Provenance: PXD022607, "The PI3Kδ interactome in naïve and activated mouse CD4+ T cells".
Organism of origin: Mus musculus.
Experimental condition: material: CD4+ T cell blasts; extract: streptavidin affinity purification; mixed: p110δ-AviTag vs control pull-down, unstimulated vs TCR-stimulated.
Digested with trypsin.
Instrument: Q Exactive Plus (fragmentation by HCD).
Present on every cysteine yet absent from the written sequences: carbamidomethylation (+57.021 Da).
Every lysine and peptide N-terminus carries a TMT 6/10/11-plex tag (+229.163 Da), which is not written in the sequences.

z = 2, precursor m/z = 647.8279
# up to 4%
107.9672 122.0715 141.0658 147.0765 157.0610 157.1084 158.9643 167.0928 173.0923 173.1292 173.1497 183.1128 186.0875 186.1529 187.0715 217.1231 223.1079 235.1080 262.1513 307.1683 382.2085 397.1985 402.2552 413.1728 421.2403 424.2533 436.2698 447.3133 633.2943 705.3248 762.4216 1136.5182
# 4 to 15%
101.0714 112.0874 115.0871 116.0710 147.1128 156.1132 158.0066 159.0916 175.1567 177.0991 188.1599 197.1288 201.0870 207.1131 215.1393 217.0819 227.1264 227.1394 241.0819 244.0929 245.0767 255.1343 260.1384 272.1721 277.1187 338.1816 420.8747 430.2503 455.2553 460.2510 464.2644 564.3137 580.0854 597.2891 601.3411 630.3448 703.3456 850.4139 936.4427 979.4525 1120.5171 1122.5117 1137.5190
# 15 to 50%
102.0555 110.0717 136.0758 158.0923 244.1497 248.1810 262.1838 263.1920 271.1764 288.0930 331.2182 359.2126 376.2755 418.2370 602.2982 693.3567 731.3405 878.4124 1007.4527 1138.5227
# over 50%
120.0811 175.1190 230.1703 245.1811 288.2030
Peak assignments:
102.0555,immonium E
112.0874,immonium R-NH3
120.0811,immonium F
157.1084,y1-H2O
158.0923,y1-NH3
175.1190,y1
230.1703,intact tag
244.0929,internal AGD
271.1764,y2-NH3
288.2030,y2
331.2182,a1
359.2126,b1
402.2552,a2
430.2503,b2
564.3137,y4
602.2982,b4
693.3567,y5
703.3456,a5
731.3405,b5
850.4139,a6
878.4124,b6
936.4427,y8
979.4525,a7
1007.4527,b7
Candidates, best first:
  EAGDEFELR	very high, 99%
Modifications: only the fixed ones; Molecular formula: C53[13C]4H88N13[15N]O20; Theoretical neutral mass: 1293.6404 Da; Precursor mass error: +0.7 ppm; Intensity explained: 48%; Backbone bonds with an ion: 7 of 8; Stretches of unproven order: G3-D4